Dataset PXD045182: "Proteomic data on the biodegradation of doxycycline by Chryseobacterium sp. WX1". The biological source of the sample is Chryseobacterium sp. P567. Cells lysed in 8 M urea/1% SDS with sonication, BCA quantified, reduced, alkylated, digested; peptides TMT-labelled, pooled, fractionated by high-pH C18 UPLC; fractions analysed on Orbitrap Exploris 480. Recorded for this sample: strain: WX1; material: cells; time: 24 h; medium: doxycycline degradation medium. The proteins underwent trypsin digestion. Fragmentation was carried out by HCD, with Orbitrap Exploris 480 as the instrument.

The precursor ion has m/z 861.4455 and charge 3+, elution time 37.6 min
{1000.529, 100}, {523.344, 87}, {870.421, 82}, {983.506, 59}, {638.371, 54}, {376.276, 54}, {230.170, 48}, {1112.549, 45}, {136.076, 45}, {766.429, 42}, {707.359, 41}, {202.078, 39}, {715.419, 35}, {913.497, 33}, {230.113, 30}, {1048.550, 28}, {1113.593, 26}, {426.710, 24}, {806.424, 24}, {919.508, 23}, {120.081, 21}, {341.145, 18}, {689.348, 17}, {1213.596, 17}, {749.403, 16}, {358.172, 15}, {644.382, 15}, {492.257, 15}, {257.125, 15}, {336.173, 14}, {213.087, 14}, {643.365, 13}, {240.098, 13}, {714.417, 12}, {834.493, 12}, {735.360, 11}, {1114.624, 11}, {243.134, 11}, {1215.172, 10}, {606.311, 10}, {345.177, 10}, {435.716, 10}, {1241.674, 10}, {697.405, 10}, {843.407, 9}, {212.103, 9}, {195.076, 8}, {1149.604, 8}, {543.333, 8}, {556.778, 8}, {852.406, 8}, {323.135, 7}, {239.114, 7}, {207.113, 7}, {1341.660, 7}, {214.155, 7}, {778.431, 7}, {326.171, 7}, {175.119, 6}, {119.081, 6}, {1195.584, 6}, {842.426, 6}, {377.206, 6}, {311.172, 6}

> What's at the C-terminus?
K, that is, lysine.

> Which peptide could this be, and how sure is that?
1) (tmt)-M(ox)QTTYIETQQISFQDFK(tmt) [very strong]

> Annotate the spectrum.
[(1000.53, "y6"), (523.34, "y2"), (870.42, "b5"), (983.51, "b6"), (638.37, "y3"), (376.28, "y1"), (230.17, "whole tag"), (1112.55, "b7"), (136.08, "imm. Y"), (766.43, "y4"), (707.36, "b4"), (913.50, "y5"), (230.11, "internal QT"), (1048.55, "b7-CH4SO"), (806.42, "b5-CH4SO"), (919.51, "b6-CH4SO"), (120.08, "imm. F"), (689.35, "b4-H2O"), (1213.60, "b8"), (749.40, "y4-NH3"), (358.17, "internal TQQ"), (492.26, "y6-NH3++"), (257.13, "internal QQ"), (643.37, "b4-CH4SO"), (243.13, "internal IE"), (606.31, "b3"), (1241.67, "y8"), (212.10, "internal QT-H2O"), (1149.60, "b8-CH4SO"), (852.41, "b5-H2O"), (1341.66, "b9"), (1195.58, "b8-H2O"), (842.43, "a5"), (377.21, "b1")]

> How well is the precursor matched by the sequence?
From the calculated m/z, 861.4453, an error of +0.3 ppm follows.

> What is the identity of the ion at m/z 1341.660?
That peak, m/z 1341.660, is b9: the first 9 residues (MQTTYIETQ), charge 1+.